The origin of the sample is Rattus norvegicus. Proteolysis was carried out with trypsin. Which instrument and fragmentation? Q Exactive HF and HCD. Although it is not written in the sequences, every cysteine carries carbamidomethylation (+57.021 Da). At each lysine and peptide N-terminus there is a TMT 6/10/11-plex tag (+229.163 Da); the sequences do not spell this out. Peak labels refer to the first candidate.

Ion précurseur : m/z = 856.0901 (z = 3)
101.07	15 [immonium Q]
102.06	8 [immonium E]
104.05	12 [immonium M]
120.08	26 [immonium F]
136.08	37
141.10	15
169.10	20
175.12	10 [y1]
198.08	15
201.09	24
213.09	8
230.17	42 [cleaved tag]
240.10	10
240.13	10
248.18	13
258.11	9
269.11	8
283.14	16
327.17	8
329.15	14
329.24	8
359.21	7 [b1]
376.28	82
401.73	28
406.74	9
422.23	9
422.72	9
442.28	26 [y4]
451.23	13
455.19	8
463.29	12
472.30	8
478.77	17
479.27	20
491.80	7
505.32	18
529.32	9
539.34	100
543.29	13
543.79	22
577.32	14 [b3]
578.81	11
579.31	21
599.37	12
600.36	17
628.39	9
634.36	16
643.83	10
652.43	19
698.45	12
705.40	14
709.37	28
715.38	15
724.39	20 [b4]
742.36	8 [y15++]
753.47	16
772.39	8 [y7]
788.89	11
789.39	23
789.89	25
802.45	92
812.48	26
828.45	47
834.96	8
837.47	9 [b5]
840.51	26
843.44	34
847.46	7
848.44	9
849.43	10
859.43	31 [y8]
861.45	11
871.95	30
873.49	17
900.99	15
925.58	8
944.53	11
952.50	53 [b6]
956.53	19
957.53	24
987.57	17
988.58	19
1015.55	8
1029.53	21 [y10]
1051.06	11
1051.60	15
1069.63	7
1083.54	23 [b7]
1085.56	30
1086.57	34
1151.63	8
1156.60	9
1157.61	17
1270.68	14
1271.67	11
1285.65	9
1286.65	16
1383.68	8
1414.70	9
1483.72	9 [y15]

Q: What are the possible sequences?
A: EFAFLDMPDGGQGISSQDGPLR
ID confidence: 99%
Probable co-eluting peptide: ELQDQLEAEQYFSTLYK (3+, m/z 855.12): y1 376.28, b2 472.30, y2 539.34, b4 715.38, y4 753.47, y5 840.51, b5 843.44, b6 956.53, y6 987.57, b7 1085.56, b8 1156.60, b9 1285.65